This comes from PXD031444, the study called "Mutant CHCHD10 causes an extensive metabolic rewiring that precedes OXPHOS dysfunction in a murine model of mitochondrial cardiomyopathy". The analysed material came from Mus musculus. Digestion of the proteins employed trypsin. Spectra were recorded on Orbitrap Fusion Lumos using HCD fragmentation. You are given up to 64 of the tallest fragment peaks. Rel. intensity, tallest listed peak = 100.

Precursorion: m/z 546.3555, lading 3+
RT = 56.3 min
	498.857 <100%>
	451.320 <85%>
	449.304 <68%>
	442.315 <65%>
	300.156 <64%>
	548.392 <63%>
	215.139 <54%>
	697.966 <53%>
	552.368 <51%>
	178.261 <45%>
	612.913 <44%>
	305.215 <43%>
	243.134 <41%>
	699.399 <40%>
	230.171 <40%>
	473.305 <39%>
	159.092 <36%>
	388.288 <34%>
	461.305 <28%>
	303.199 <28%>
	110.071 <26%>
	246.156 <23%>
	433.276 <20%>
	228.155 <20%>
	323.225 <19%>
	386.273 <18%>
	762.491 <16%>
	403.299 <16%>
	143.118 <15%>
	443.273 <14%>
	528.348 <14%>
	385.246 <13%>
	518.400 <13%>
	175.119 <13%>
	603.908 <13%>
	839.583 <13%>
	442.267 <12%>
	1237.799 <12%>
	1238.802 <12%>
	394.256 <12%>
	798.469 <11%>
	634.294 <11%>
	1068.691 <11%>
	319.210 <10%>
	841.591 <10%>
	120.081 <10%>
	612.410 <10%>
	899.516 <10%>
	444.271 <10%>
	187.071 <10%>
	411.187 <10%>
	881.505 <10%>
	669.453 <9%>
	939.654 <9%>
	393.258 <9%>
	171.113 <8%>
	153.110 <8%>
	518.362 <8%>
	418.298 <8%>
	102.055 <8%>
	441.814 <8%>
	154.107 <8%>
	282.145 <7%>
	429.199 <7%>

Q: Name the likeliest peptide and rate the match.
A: IEGLEVLK[TMTpro]K[TMTpro] 99%

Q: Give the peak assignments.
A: 451.320 = y1 | 442.315 = y2++ | 498.857 = y3++ | 548.392 = y4++ | 612.913 = y5++ | 669.453 = y6++ | 697.966 = y7++ | 762.491 = y8++ | 243.134 = b2 | 300.156 = b3 | 603.908 = y5-H2O++ | 282.145 = b3-H2O | 215.139 = a2 | 429.199 = internal-EGLE | 102.055 = immonium E | 305.215 = tag ion